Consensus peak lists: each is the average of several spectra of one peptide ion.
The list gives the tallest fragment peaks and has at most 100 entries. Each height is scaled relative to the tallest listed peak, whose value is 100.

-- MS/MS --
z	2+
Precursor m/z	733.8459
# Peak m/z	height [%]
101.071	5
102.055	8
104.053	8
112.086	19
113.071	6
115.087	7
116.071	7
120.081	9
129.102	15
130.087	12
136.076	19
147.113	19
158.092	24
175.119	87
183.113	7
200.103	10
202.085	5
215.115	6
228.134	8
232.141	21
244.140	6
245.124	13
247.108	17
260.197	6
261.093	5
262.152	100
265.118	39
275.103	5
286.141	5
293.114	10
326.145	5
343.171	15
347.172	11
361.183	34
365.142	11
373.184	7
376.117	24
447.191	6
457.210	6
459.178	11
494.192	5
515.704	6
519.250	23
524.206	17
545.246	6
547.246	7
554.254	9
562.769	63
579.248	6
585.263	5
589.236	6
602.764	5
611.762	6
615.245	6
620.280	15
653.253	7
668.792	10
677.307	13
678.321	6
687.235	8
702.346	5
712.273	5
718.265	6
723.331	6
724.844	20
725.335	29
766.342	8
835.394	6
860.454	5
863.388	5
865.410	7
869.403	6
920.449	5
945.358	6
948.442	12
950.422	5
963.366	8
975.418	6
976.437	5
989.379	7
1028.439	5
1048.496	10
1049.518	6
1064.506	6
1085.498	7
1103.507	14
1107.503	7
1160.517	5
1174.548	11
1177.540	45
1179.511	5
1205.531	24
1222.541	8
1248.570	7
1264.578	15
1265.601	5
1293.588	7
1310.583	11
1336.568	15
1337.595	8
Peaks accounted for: 175.12: y1 | 262.15: y2 | 519.25: y5 | 562.77: y10^2 | 620.28: y11^2 | 677.31: y12^2 | 228.13: b2 | 457.21: b4 | 585.26: b5 | 948.44: b8 | 1205.53: b11 | 158.09: y1-17 | 244.14: y2-18 | 245.12: y2-17 | 373.18: y3-18 | 653.25: y6-17 | 766.34: y7-17 | 865.41: y8-17 | 1107.50: y10-17 | 554.25: y10-17^2 | 1222.54: y11-17 | 611.76: y11-17^2 | 1336.57: y12-17 | 668.79: y12-17^2 | 920.45: a8 | 1177.54: a11 | 724.84: prec-18^2 | 725.34: prec-17^2 | 247.11: IE[+21.9819]-18 internal | 265.12: IE[+21.9819] internal | 101.07: imm Q | 102.06: imm E | 112.09: imm R-17
Top hit: INDNQVIEGAESR plus a sodium ion in place of a proton (+21.982 Da), site not determined
Confidence in the match: 99%
Protein: 2,3,4,5-tetrahydropyridine-2,6-dicarboxylate N-succinyltransferase (dapD, P0A9D8)

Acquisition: Species of origin: Escherichia coli. The technique used to fragment the peptides was HCD.